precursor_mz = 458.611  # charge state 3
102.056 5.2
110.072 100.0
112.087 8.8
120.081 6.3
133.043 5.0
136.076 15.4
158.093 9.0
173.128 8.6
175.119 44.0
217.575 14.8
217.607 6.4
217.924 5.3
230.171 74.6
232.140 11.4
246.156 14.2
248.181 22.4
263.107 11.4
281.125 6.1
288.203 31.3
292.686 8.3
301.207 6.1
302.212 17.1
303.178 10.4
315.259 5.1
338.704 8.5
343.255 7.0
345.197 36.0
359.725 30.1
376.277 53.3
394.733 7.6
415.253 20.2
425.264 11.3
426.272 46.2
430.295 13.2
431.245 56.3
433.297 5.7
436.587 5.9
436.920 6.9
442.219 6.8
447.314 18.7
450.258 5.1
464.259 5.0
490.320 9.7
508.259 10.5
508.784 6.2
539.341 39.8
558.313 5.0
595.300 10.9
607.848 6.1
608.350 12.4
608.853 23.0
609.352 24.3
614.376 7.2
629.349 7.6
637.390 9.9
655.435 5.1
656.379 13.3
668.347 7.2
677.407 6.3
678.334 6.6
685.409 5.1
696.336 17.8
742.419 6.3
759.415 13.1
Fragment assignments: 376.277 = y1; 447.314 = y2; 302.212 = y3++; 359.725 = y4++; 343.255 = b1; 656.379 = b4; 464.259 = b6++; 315.259 = a1; 102.056 = imm E; 112.087 = imm R-NH3; 230.171 = tag ion
Ranking:
- [TMT6plex]-LSPEDRAK[TMT6plex] (90%)
PTMs: a TMT 6/10/11-plex tag on the N-terminus and a TMT 6/10/11-plex tag on K8
Theoretical neutral mass: 1372.8080 Da
Matched intensity: 23%
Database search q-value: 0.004
Protein's organism: Rattus norvegicus
Residues the ladder does not order: S2-E4

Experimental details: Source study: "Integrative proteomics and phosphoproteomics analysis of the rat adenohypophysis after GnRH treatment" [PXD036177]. The sample material stems from Rattus norvegicus. Sample details: material: adenohypophysis; multiplexed conditions: negative control and GnRH (gonadorelin) treated. Protease: trypsin. Spectra from Q Exactive HF, fragmentation method HCD.